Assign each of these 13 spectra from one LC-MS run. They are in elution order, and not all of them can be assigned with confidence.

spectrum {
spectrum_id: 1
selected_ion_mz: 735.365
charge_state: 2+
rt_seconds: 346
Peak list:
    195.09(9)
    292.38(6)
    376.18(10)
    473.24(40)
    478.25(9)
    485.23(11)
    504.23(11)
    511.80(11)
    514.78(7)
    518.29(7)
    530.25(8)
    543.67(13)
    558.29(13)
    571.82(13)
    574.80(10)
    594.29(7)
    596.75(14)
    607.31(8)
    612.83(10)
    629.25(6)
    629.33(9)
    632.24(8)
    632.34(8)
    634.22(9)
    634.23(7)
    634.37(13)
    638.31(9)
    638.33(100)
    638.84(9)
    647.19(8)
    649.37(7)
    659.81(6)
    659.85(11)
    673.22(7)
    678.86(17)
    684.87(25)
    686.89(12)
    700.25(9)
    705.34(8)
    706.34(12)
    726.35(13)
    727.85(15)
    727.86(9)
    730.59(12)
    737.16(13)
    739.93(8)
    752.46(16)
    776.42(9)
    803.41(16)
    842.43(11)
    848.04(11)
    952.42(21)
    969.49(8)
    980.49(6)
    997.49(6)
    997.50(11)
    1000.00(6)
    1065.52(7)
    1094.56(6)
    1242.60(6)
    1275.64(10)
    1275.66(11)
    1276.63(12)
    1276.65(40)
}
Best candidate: GHPILNNNHPKND
Match confidence: 0.99
PTMs: none
Precursor neutral mass: 1468.715 Da
Fragment matches: 195.09 b2 | 376.18 y3 | 473.24 y4 | 629.33 y11-H2O^2+ | 632.34 b6 | 638.33 y11^2+ | 659.85 b12-H2O^2+ | 706.34 y6-H2O | 726.35 prec-H2O^2+ | 842.43 b8-H2O | 952.42 y8 | 980.49 b9-NH3 | 997.50 b9 | 1065.52 y9 | 1094.56 b10 | 1275.64 y11 | 1276.63 y11 isotope

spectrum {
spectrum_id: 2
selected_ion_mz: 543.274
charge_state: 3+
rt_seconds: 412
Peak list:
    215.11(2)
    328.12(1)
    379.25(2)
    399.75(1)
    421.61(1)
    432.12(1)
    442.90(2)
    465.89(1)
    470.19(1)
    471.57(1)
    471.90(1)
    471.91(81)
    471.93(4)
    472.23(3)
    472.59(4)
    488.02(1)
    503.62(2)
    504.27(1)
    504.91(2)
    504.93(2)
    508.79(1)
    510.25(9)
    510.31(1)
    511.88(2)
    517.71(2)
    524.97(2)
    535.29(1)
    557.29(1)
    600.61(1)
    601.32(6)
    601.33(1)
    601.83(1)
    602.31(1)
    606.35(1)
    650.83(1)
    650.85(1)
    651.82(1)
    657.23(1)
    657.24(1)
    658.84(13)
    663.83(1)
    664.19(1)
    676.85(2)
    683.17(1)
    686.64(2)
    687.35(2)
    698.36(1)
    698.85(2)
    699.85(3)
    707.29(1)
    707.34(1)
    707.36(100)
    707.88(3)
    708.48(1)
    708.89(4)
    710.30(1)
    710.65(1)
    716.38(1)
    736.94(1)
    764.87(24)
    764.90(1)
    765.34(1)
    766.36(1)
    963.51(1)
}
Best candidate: VDPDDAEEQRRVKA
Match confidence: 0.90
PTMs: none
Precursor neutral mass: 1626.800 Da
Fragment matches: 215.11 b2 | 379.25 y6^2+ | 471.91 y12^3+ | 510.25 y13^3+ | 535.29 y9-NH3^2+ | 601.32 y10^2+ | 657.24 internal PDDAEE | 658.84 y11^2+ | 698.36 y12-H2O^2+ | 698.85 y12-NH3^2+ | 707.36 y12^2+ | 764.87 y13^2+

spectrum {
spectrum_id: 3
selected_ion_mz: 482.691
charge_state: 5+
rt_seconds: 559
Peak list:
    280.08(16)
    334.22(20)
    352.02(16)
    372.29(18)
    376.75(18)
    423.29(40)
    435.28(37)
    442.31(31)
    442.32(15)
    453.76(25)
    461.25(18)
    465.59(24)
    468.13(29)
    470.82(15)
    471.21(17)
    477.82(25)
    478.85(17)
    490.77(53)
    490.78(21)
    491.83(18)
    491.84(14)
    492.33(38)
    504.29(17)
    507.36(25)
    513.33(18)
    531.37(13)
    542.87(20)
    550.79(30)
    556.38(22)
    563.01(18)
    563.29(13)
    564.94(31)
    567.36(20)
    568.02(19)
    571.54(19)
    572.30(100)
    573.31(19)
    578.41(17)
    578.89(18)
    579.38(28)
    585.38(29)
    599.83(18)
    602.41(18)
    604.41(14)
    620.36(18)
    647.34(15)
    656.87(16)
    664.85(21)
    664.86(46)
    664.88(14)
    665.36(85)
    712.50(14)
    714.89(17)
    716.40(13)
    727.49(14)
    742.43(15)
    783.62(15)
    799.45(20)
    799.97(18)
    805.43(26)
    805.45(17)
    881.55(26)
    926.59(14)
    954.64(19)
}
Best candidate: AKRTKKVGIVGKYGTRYGASLR
Match confidence: 0.90
PTMs: none
Precursor neutral mass: 2408.419 Da
Fragment matches: 435.28 b8^2+ | 490.77 y9^2+ | 491.83 b9^2+ | 563.29 y10-H2O^2+ | 572.30 y10^2+ | 585.38 b5 | 664.85 y12^2+ | 799.45 y15^2+ | 805.43 y7-NH3

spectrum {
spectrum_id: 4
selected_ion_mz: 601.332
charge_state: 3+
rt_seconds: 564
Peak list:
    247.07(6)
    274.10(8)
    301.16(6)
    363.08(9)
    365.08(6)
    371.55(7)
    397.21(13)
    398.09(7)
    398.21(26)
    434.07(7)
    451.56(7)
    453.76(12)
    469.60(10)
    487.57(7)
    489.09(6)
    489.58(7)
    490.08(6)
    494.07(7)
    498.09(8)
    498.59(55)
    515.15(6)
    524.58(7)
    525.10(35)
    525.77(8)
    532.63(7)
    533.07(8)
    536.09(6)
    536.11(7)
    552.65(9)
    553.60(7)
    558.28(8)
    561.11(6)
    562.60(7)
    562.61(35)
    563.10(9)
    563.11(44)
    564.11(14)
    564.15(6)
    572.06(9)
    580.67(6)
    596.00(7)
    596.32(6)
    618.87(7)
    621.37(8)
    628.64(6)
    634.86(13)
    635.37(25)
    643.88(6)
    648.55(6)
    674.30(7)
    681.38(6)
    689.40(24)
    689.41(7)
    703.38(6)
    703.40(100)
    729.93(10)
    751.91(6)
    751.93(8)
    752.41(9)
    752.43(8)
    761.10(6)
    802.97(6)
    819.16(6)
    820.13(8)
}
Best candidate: AARPVSRPAPPPAHPPPS
Match confidence: 0.90
PTMs: none
Precursor neutral mass: 1800.974 Da
Fragment matches: 397.21 y4 | 453.76 b9^2+ | 634.86 b13^2+ | 703.40 b14^2+ | 751.93 b15^2+ | 752.41 y15^2+ | 752.43 b15^2+ isotope

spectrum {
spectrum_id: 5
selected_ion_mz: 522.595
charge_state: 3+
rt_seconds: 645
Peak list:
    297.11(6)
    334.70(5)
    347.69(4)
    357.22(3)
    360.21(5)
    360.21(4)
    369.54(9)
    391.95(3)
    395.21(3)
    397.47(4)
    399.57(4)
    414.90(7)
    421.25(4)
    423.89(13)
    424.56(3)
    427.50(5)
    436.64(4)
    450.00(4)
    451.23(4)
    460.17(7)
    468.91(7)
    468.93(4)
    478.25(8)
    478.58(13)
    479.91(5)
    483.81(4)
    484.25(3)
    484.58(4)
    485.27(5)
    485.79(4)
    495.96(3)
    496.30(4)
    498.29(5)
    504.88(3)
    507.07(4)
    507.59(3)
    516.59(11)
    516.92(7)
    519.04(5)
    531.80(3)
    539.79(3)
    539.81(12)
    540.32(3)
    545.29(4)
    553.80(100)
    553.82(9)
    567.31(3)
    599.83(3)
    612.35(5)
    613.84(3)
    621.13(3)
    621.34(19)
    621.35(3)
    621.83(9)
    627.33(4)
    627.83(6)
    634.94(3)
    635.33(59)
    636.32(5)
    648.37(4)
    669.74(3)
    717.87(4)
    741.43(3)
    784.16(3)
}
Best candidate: RWIRTQQHYYD
Match confidence: 0.95
PTMs: none
Precursor neutral mass: 1564.763 Da
Fragment matches: 297.11 y2 | 357.22 b5^2+ | 421.25 b6^2+ | 460.17 y3 | 485.27 b7^2+ | 516.59 prec-H2O^3+ | 516.92 prec-NH3^3+ | 545.29 b8-NH3^2+ | 553.80 b8^2+ | 635.33 b9^2+

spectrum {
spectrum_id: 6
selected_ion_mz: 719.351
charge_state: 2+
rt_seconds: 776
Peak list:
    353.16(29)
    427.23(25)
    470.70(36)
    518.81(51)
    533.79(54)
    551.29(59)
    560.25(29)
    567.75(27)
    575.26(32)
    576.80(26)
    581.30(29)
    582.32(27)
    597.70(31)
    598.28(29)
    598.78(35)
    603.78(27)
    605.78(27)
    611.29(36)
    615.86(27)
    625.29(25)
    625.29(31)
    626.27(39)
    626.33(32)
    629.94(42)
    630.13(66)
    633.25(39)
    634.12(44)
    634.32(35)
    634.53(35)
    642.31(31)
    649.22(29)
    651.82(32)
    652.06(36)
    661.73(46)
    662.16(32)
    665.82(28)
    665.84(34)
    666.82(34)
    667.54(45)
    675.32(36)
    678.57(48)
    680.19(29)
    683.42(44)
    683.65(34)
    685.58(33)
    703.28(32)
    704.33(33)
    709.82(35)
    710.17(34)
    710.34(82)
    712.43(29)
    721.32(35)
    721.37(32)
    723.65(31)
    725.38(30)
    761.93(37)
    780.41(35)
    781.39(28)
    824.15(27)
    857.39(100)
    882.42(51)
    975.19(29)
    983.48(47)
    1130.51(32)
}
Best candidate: PEVETTAEPGHTVA
Match confidence: 0.98
PTMs: none
Precursor neutral mass: 1436.687 Da
Fragment matches: 427.23 y4 | 581.30 y6 | 625.29 b12^2+ | 665.82 b13-H2O^2+ | 710.34 y7 | 781.39 y8 | 857.39 b8 | 882.42 y9 | 983.48 y10 | 1130.51 b11-H2O

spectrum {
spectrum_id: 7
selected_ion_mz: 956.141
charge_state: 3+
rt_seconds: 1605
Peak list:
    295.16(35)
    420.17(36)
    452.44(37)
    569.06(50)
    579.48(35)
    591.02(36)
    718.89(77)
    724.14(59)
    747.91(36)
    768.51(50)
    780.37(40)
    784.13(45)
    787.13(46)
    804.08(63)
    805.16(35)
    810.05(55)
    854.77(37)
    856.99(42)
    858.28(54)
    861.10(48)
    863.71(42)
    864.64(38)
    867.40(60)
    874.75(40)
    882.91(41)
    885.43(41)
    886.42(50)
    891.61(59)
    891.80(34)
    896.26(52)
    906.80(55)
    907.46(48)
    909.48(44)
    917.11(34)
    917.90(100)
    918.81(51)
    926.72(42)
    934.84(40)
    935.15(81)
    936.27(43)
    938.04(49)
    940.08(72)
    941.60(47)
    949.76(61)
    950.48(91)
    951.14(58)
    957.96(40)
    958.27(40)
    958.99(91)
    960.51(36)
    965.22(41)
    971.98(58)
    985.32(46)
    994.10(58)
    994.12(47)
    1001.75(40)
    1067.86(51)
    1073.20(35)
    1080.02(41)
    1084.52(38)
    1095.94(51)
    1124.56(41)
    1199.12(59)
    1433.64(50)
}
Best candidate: WTSPQVIKETHKPLGDWRYSYM[Oxidation]Q
Match confidence: 0.60
Precursor neutral mass: 2865.401 Da
Fragment matches: 780.37 y12^2+ | 909.48 b16^2+ | 1084.52 y17^2+

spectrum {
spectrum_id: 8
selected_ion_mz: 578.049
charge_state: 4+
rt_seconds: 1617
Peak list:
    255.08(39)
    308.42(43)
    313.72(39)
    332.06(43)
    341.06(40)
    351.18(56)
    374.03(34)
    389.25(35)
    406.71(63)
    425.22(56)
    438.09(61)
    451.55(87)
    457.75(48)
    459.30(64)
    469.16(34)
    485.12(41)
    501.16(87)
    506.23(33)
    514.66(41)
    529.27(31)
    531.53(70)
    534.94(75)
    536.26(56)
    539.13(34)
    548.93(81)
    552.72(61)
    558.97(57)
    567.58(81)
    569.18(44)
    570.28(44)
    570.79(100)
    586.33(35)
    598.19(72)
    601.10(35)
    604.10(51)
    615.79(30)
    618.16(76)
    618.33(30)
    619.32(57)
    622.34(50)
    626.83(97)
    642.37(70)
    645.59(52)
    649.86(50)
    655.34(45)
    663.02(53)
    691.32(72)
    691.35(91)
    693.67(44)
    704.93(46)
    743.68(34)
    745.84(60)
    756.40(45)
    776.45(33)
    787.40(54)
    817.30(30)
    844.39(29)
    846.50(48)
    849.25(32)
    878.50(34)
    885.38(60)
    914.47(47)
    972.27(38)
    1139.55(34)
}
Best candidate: LHTVYQSVELPETHQMLRQ
Match confidence: 0.60
Precursor neutral mass: 2308.167 Da
Fragment matches: 406.71 y6^2+ | 529.27 b9^2+ | 570.28 y9^2+ | 626.83 y10^2+ | 691.35 y11^2+ | 1139.55 y9

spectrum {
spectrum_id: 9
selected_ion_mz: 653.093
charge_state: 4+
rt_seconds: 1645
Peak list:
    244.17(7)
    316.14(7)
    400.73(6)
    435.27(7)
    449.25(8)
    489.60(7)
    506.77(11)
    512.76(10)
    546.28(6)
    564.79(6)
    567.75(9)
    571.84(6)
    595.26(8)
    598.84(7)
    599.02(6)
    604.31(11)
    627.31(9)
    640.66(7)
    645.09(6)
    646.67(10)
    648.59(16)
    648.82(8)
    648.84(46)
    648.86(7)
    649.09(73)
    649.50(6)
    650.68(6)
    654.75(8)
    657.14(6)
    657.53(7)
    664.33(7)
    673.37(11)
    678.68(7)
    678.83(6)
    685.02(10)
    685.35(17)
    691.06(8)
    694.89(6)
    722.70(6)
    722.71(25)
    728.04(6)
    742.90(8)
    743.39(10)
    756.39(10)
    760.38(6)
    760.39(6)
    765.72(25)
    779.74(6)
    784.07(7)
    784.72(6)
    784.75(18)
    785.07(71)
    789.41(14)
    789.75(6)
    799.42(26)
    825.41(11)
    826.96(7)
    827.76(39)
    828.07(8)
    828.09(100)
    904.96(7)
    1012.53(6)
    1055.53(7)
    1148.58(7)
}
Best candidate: KEWLRSPDNPMNQRALPFNAPK
Match confidence: 0.90
PTMs: none
Precursor neutral mass: 2608.343 Da
Fragment matches: 244.17 y2 | 449.25 b7^2+ | 506.77 b8^2+ | 627.31 internal PMNQR | 648.59 prec-H2O^4+ | 648.84 prec-NH3^4+ | 649.09 prec-NH3^4+ isotope | 673.37 y6 | 685.02 y18^3+ | 722.71 y19^3+ | 765.72 b19^3+ | 784.75 y20^3+ | 789.41 b20^3+ | 799.42 y14^2+ | 827.76 y21^3+ | 828.09 y21^3+ isotope | 1012.53 b8

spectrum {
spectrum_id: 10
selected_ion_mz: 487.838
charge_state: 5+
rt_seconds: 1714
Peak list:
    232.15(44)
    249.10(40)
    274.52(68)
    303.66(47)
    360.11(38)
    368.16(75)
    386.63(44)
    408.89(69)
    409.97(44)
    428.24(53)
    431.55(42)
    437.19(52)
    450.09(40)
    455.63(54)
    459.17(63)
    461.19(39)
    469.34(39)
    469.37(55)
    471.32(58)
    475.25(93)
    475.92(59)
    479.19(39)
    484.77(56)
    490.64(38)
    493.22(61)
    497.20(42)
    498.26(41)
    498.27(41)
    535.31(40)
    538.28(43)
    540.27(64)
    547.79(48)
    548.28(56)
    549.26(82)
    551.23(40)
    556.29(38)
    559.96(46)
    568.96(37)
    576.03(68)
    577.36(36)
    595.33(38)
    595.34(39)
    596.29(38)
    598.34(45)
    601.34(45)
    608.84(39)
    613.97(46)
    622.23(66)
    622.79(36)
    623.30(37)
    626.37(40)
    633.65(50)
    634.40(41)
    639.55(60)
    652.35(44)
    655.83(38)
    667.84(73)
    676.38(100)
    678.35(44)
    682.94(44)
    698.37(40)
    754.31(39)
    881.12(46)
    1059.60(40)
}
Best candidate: HETETPRPKDFLSKFYMGHD
Match confidence: 0.90
PTMs: none
Precursor neutral mass: 2434.154 Da
Fragment matches: 249.10 b4^2+ | 368.16 b3 | 459.17 y4 | 479.19 b4-H2O | 497.20 b4 | 549.26 y9^2+ | 556.29 b14^3+ | 596.29 b10^2+ | 622.23 y5 | 622.79 y10^2+

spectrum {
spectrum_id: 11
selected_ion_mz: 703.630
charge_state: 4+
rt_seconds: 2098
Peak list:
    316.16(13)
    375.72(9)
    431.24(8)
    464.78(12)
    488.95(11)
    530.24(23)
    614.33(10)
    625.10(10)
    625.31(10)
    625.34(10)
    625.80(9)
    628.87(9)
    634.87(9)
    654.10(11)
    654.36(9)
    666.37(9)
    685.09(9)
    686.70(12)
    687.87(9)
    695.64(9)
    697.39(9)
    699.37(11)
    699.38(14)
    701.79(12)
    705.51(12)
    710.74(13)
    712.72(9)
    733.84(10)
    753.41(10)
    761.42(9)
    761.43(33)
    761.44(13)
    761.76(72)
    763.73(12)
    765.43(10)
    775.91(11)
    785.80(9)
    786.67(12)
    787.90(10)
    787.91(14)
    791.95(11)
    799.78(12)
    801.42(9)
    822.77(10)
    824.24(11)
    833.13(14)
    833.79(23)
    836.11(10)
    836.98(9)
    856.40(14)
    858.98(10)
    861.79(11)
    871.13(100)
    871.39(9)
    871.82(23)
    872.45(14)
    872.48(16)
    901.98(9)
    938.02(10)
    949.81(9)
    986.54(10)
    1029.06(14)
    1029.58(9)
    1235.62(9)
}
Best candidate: TVDVDPKSPQYSQVIHRLPMPYLK
Match confidence: 0.60
Precursor neutral mass: 2810.491 Da
Fragment matches: 316.16 b3 | 530.24 b5 | 699.37 prec-NH3^4+ | 761.42 y19^3+ | 799.78 y20^3+ | 871.13 y22^3+ | 1029.06 y17^2+

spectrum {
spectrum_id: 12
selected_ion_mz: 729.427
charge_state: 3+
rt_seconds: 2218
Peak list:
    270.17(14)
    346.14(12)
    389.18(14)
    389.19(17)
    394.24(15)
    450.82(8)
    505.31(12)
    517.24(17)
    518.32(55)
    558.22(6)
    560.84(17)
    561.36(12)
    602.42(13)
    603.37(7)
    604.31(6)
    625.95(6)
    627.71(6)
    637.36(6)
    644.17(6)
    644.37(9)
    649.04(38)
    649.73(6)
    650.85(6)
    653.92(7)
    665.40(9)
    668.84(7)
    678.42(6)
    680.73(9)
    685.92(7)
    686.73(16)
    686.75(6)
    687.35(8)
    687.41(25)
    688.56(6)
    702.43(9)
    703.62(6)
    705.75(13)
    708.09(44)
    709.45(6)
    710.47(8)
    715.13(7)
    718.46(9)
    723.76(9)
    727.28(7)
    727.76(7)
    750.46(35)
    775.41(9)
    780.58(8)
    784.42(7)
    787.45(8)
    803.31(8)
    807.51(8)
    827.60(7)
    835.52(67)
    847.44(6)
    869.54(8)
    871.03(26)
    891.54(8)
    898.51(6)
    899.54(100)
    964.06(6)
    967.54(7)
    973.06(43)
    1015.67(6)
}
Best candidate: AGLM[Oxidation]GAGIAQVSVDKGLKTLLK
Match confidence: 0.90
PTMs: oxidation on M4
Precursor neutral mass: 2185.259 Da
Fragment matches: 389.19 b4 | 450.82 y8^2+ | 517.24 b6 | 602.42 y5 | 649.04 y19^3+ | 686.73 y20^3+ | 687.35 b8 | 705.75 y21^3+ | 708.09 prec-CH4SO^3+ | 723.76 prec-NH3^3+ | 750.46 y14^2+ | 784.42 b17-NH3^2+ | 835.52 y16^2+ | 871.03 y17^2+ | 899.54 y18^2+ | 964.06 y19-H2O^2+ | 973.06 y19^2+ | 1015.67 y9

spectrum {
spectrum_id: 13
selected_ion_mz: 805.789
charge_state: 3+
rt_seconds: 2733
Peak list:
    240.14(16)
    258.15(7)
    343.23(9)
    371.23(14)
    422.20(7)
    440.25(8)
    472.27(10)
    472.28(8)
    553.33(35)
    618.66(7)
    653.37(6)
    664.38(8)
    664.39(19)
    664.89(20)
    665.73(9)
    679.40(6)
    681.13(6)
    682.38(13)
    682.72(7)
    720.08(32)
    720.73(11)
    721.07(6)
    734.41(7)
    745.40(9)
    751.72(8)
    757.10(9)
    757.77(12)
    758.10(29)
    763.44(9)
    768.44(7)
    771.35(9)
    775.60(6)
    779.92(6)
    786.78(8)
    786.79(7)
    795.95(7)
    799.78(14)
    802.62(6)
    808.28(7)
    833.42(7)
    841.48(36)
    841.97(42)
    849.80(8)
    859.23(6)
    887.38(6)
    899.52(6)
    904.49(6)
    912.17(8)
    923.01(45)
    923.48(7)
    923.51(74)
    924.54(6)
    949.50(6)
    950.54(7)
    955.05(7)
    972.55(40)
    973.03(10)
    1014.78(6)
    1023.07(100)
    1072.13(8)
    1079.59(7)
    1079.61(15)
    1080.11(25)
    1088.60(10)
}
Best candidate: GSIITVYPKEIRTFFIKFQQ
Match confidence: 0.90
PTMs: none
Precursor neutral mass: 2414.345 Da
Fragment matches: 240.14 b3-H2O | 258.15 b3 | 343.23 a4 | 371.23 b4 | 422.20 y3 | 472.28 b5 | 553.33 b6-H2O | 664.38 y10^2+ | 679.40 b12^2+ | 720.08 y17^3+ | 734.41 b7 | 757.77 y18^3+ | 758.10 y18^3+ isotope | 786.78 y19^3+ | 799.78 prec-H2O^3+ | 841.48 y13^2+ | 841.97 y13^2+ isotope | 923.01 y14^2+ | 923.51 y14^2+ isotope | 972.55 y15^2+ | 1023.07 y16^2+ | 1079.61 y17^2+ | 1080.11 y17^2+ isotope | 1088.60 b10

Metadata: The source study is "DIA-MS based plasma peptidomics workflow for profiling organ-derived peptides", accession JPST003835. The biological material was derived from Mus musculus. Recorded for this sample: material: liver; extract: endogenous peptide extract. No protease step here; the peptides were measured undigested. The measurements were made on timsTOF HT.